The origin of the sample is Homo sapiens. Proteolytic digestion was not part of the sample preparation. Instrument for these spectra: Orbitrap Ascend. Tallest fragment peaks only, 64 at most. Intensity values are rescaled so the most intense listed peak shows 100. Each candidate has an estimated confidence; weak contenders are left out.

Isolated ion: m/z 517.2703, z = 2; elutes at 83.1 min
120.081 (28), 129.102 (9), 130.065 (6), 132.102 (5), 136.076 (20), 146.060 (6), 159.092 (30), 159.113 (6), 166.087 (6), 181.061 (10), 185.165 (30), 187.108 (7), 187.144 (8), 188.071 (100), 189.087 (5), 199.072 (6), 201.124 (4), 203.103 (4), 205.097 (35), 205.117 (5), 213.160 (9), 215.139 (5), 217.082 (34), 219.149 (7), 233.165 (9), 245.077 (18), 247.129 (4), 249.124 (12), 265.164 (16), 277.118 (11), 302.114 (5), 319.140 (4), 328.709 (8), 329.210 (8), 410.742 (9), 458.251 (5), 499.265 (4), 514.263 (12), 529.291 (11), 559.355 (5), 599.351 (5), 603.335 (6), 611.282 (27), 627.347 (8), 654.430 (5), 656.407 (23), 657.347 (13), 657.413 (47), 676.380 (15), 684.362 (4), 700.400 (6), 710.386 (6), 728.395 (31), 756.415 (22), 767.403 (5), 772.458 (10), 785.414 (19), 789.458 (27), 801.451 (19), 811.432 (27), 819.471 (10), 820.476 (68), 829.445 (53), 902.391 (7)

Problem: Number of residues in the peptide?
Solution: Residue count: 8.

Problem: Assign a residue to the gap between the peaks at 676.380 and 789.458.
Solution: A residue mass of 113.084, that of leucine or isoleucine (L/I), matches the observed gap of 113.078.

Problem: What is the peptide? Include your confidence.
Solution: DEIRITTW - firm

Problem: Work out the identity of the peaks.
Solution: Imm-W = 159.092, y1 = 205.097, a2 = 217.082, b2 = 245.077, b4-NH3^2+ = 249.124, b4 = 514.263, a5 = 599.351, b5 = 627.347, y5 = 676.380, a6 = 700.400, b6-H2O = 710.386, b6 = 728.395, y6 = 789.458, a7 = 801.451, b7-H2O = 811.432, b7 = 829.445